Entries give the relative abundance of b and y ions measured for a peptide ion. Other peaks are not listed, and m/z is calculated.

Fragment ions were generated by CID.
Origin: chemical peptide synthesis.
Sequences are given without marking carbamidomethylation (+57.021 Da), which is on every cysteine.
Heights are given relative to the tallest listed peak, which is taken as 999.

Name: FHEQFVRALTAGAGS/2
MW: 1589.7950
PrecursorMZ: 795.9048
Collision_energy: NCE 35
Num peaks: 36
234.108 1 y3+
285.135 114 b2+
291.130 20 y4+
362.167 43 y5+
402.222 5 y9++
414.177 68 b3+
463.215 106 y6+
508.259 26 b8++
525.291 11 y11++
542.236 46 b4+
564.801 63 b9++
576.299 25 y7+
589.320 12 y12++
615.325 140 b10++
647.336 28 y8+
650.844 299 b11++
679.354 348 b12++
689.304 78 b5+
714.873 999 b13++
722.371 110 y14++
743.383 625 b14++
788.373 55 b6+
803.437 117 y9+
902.505 81 y10+
944.474 76 b7+
1015.511 62 b8+
1049.574 79 y11+
1128.595 375 b9+
1177.632 84 y12+
1229.643 167 b10+
1300.680 125 b11+
1306.675 200 y13+
1357.701 12 b12+
1428.738 6 b13+
1443.734 1 y14+
1485.760 1 b14+

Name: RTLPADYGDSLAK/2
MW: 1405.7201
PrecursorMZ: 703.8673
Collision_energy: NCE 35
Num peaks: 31
218.150 56 y2+
258.156 8 b2+
331.234 25 y3+
371.240 92 b3+
409.214 20 b7++
418.266 364 y4+
437.725 20 b8++
468.293 5 b4+
470.225 2 y9++
495.238 18 b9++
518.751 13 y10++
533.293 24 y5+
538.754 161 b10++
539.330 161 b5+
575.293 13 y11++
590.314 50 y6+
595.296 17 b11++
630.815 9 b12++
654.357 999 b6+
753.378 803 y7+
817.420 96 b7+
868.405 35 y8+
874.442 39 b8+
939.442 6 y9+
989.469 661 b9+
1036.495 87 y10+
1076.501 192 b10+
1149.579 27 y11+
1189.585 240 b11+
1250.626 45 y12+
1260.622 364 b12+

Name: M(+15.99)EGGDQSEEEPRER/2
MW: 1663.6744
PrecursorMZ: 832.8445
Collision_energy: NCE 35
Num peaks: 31
277.085 19 b2+
304.162 30 y2+
334.107 11 b3+
391.128 2 b4+
460.263 6 y3+
472.725 6 y7++
506.155 110 b5+
516.241 15 y8++
557.315 618 y4+
580.271 999 y9++
634.214 20 b6+
666.295 34 y11++
681.267 10 b12++
686.358 208 y5+
694.805 777 y12++
721.246 11 b7+
745.789 7 b13++
759.327 42 y13++
815.401 250 y6+
850.288 12 b8+
944.443 31 y7+
979.331 55 b9+
1031.475 39 y8+
1108.374 151 b10+
1159.534 209 y9+
1205.426 2 b11+
1331.582 2 y11+
1361.527 16 b12+
1388.604 3 y12+
1490.570 76 b13+
1517.646 1 y13+

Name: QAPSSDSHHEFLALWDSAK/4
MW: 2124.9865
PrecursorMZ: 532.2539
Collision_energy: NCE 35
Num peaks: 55
153.095 1 y3++
200.103 14 b2+
218.150 7 y2+
297.156 3 b3+
303.648 123 y5++
305.182 33 y3+
359.485 5 b10+++
360.190 234 y6++
384.188 9 b4+
395.708 73 y7++
408.507 25 b11+++
420.209 163 y4+
439.559 3 y11+++
446.202 136 b12+++
452.250 29 y8++
469.881 248 b13+++
471.220 9 b5+
474.202 18 b9++
485.246 13 y12+++
507.576 177 b14+++
514.256 192 y13+++
525.785 9 y9++
538.723 5 b10++
552.599 6 y14+++
569.602 44 b15+++
581.609 41 y15+++
586.247 14 b6+
590.306 13 y10++
606.288 613 y5+
607.945 50 b16+++
612.257 78 b11++
636.955 16 b17+++
642.971 154 y17+++
658.835 7 y11++
660.634 87 b18+++
666.650 23 y18+++
668.799 164 b12++
673.279 4 b7+
704.318 999 b13++
719.372 226 y6+
727.365 7 y12++
760.860 76 b14++
770.881 6 y13++
790.409 134 y7+
810.338 1 b8+
828.394 2 y14++
871.910 1 y15++
903.493 13 y8+
911.413 2 b16++
915.426 2 y16++
947.397 3 b9+
999.471 1 y18++
1050.562 1 y9+
1076.439 1 b10+
1316.663 1 y11+

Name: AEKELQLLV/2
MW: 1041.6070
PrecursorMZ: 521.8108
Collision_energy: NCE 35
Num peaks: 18
201.087 41 b2+
231.170 138 y2+
286.158 5 b5++
329.182 86 b3+
344.254 88 y3+
350.187 2 b6++
406.729 149 b7++
458.225 28 b4+
463.271 999 b8++
472.313 227 y4+
486.292 24 y8++
571.309 214 b5+
585.397 18 y5+
699.367 203 b6+
714.440 30 y6+
812.451 340 b7+
842.535 103 y7+
925.535 235 b8+

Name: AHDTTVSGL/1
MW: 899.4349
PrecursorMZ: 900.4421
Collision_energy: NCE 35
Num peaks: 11
324.130 62 b3+
375.224 8 y4+
425.178 75 b4+
476.271 14 y5+
526.226 190 b5+
577.319 73 y6+
625.294 999 b6+
692.346 28 y7+
712.326 493 b7+
769.348 328 b8+
829.405 32 y8+

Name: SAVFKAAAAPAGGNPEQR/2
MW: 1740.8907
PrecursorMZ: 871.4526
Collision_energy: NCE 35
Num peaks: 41
258.145 14 b3+
303.178 26 y2+
405.213 26 b4+
409.232 1 b9++
432.220 3 y3+
463.228 2 y9++
493.277 2 b11++
529.273 62 y4+
533.308 21 b5+
534.265 4 y11++
550.298 1 b13++
604.345 120 b6+
605.302 29 y13++
607.320 1 b14++
643.316 14 y5+
669.350 45 y14++
675.382 124 b7+
700.337 20 y6+
720.367 1 b16++
742.884 73 y15++
746.420 152 b8+
757.359 55 y7+
784.397 3 b17++
792.418 20 y16++
817.457 395 b9+
828.396 20 y8+
914.509 7 b10+
925.449 999 y9+
985.547 20 b11+
996.486 346 y10+
1042.568 10 b12+
1067.523 234 y11+
1099.589 7 b13+
1138.560 247 y12+
1209.597 257 y13+
1213.632 46 b14+
1337.692 28 y14+
1439.728 25 b16+
1484.760 8 y15+
1567.786 13 b17+
1583.829 1 y16+

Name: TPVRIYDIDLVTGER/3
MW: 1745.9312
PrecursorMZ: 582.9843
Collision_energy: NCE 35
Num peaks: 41
175.119 41 y1+
181.095 9 y3++
199.108 14 b2+
227.642 13 b4++
231.619 6 y4++
281.153 35 y5++
284.184 14 b5++
298.176 15 b3+
304.162 42 y2+
337.695 45 y6++
361.183 417 y3+
365.716 20 b6++
395.209 31 y7++
423.229 118 b7++
454.277 100 b4+
462.231 999 y4+
479.771 174 b8++
537.285 286 b9++
561.299 678 y5+
567.361 71 b5+
590.796 22 y10++
643.361 682 b11++
647.338 39 y11++
674.383 213 y6+
693.885 389 b12++
722.396 91 b13++
725.388 38 y12++
730.425 100 b6+
774.923 63 y13++
789.410 225 y7+
823.449 24 y14++
845.452 133 b7+
902.494 21 y8+
958.536 85 b8+
1017.521 22 y9+
1073.563 178 b9+
1180.584 3 y10+
1186.647 91 b10+
1285.715 4 b11+
1293.668 1 y11+
1386.763 2 b12+

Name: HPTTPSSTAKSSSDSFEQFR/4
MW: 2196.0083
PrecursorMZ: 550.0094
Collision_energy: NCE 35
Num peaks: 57
175.119 81 y1+
219.111 14 b4++
225.627 28 y3++
235.119 87 b2+
290.148 100 y4++
311.153 85 b6++
322.187 268 y2+
336.167 14 b3+
336.842 14 b10+++
354.669 82 b7++
363.682 406 y5++
365.852 32 b11+++
405.193 67 b8++
407.198 147 y6++
437.214 71 b4+
440.712 152 b9++
450.246 778 y3+
462.216 53 b14+++
463.553 46 y12+++
464.712 135 y7++
491.227 260 b15+++
497.235 69 y13+++
508.228 91 y8++
534.267 857 b5+
579.289 999 y4+
583.264 691 b17+++
587.608 23 y16+++
591.791 93 b12++
595.260 31 y10++
621.290 61 y17+++
621.299 61 b6+
625.950 52 b18+++
635.307 29 b13++
654.973 58 y18+++
659.307 43 y11++
674.973 199 b19+++
687.324 48 y19+++
692.821 442 b14++
694.826 117 y12++
708.331 69 b7+
726.357 185 y5+
736.337 861 b15++
745.350 64 y13++
788.866 41 y14++
809.871 376 b16++
813.389 36 y6+
832.382 18 y15++
874.392 56 b17++
880.416 67 b9+
928.416 13 y7+
931.432 5 y17++
938.421 28 b18++
981.956 2 y18++
1008.511 2 b10+
1011.956 2 b19++
1182.575 3 b12+
1384.634 1 b14+

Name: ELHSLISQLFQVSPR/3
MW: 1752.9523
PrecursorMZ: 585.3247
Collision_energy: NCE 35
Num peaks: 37
175.119 19 y1+
180.106 1 y3++
229.640 2 y4++
234.116 2 b4++
243.134 9 b2+
272.172 209 y2+
293.669 68 y5++
347.200 2 b6++
359.204 739 y3+
367.203 152 y6++
380.193 14 b3+
390.716 11 b7++
423.745 41 y7++
454.745 80 b8++
458.272 533 y4+
487.775 41 y8++
511.287 318 b9++
531.291 50 y9++
580.309 2 b5+
586.331 1 y5+
644.375 4 y11++
648.851 631 b11++
693.393 95 b6+
698.385 999 b12++
733.399 600 y6+
741.901 434 b13++
780.425 26 b7+
790.428 27 b14++
812.962 2 y14++
846.483 71 y7+
908.484 139 b8+
974.542 3 y8+
1021.568 155 b9+
1061.574 3 y9+
1168.636 36 b10+
1296.695 2 b11+
1395.763 1 b12+

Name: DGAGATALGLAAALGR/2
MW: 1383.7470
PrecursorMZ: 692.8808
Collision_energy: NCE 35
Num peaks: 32
232.140 124 y2+
244.093 18 b3+
301.114 19 b4+
345.224 167 y3+
372.151 80 b5+
416.262 343 y4+
421.266 2 y9++
456.785 6 y10++
473.199 64 b6+
487.299 451 y5+
507.309 5 y11++
544.236 142 b7+
558.336 404 y6+
571.338 31 y13++
606.857 23 y14++
635.367 20 y15++
657.320 400 b8+
671.420 230 y7+
714.342 89 b9+
728.441 999 y8+
827.426 191 b10+
841.525 463 y9+
898.463 292 b11+
912.562 298 y10+
969.500 244 b12+
1013.610 349 y11+
1040.537 168 b13+
1084.647 38 y12+
1141.669 47 y13+
1153.621 208 b14+
1210.643 40 b15+
1212.706 2 y14+

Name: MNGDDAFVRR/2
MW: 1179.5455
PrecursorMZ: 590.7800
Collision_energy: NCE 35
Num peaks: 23
175.119 68 y1+
246.091 43 b2+
303.112 19 b3+
324.701 784 y5++
331.220 31 y2+
382.214 999 y6++
418.139 39 b4+
430.288 68 y3+
439.728 60 y7++
468.238 150 y8++
503.724 14 b9++
525.260 112 y9++
533.166 292 b5+
577.357 51 y4+
604.203 10 b6+
648.394 405 y5+
751.272 10 b7+
763.421 62 y6+
850.340 11 b8+
878.448 8 y7+
935.469 18 y8+
1006.441 181 b9+
1049.512 7 y9+